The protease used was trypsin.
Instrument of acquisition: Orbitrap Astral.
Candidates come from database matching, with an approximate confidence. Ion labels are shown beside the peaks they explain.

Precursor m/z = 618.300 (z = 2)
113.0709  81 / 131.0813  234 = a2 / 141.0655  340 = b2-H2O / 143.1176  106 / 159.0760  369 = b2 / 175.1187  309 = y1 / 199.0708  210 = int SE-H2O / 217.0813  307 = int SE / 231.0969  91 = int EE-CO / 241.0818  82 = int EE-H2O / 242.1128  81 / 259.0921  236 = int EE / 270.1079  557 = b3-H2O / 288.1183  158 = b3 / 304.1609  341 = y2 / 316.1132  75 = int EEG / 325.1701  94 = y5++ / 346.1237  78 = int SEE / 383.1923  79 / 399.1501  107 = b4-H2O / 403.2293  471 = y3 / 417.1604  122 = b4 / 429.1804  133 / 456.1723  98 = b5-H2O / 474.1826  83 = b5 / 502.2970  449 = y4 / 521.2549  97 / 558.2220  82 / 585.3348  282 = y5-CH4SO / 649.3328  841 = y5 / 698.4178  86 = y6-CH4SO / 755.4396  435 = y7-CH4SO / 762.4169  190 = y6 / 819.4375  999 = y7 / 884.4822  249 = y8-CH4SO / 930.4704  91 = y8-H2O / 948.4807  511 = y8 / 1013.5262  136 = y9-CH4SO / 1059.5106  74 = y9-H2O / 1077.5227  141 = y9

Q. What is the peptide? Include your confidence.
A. ASEEGIM(+15.99)VVER (prob. 99%)

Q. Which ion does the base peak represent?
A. The m/z 819.4375 peak is y7, meaning the last 7 residues (GIMVVER), charge 1+.